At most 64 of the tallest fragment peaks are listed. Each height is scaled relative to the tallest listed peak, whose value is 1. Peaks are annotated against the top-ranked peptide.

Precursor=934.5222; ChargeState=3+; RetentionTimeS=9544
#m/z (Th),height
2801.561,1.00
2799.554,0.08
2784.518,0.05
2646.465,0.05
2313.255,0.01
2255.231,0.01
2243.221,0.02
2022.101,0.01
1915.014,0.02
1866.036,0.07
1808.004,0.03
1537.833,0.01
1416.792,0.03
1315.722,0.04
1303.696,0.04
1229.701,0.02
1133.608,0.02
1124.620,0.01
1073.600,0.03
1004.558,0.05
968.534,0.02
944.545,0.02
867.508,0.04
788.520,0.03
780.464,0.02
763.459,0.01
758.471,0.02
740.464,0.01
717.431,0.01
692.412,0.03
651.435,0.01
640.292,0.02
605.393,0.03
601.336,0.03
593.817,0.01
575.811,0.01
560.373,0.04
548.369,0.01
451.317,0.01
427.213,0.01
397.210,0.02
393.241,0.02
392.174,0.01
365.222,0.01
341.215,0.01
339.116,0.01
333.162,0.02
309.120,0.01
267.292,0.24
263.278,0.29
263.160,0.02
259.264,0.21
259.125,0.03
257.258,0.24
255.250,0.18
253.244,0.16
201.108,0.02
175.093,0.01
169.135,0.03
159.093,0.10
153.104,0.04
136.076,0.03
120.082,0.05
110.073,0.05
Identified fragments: 451.317 y1, 651.435 y3, 780.464 y4, 867.508 y5, 1004.558 y6, 1133.608 y7, 1303.696 y9, 1416.792 y10, 2313.255 y18, 560.373 b3, 758.471 b5, 944.545 b6, 1073.600 b7, 2022.101 b16, 763.459 y4-NH3, 740.464 b5-H2O, 2801.561 precursor, 110.073 H immonium, 159.093 W immonium
ID: [+304.2071]-ALAPTWEQLALGLEHSETVK[+304.2071]
Conf.: highly likely, 90%
Other candidates: n/a
Modifications: a TMTpro tag on the N-terminus and a TMTpro tag on K20; Theoretical neutral mass: 2800.5620 Da; Intensity explained: 40%; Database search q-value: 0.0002; Measured neutral mass: 2800.545 Da

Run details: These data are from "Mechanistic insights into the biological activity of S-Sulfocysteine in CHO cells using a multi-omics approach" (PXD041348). Origin (species): Cricetulus griseus. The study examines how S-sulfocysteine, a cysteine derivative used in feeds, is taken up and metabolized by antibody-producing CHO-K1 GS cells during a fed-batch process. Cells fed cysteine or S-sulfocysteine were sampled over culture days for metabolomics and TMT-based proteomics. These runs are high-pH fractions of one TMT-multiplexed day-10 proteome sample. Recorded for this sample: run type: fraction series; strain: CHO-K1 GS; material: cells; extract: tryptic peptides, high pH reversed-phase fraction; fraction: fraction 3. Enzyme used for proteolysis: trypsin. Which instrument? timsTOF Pro.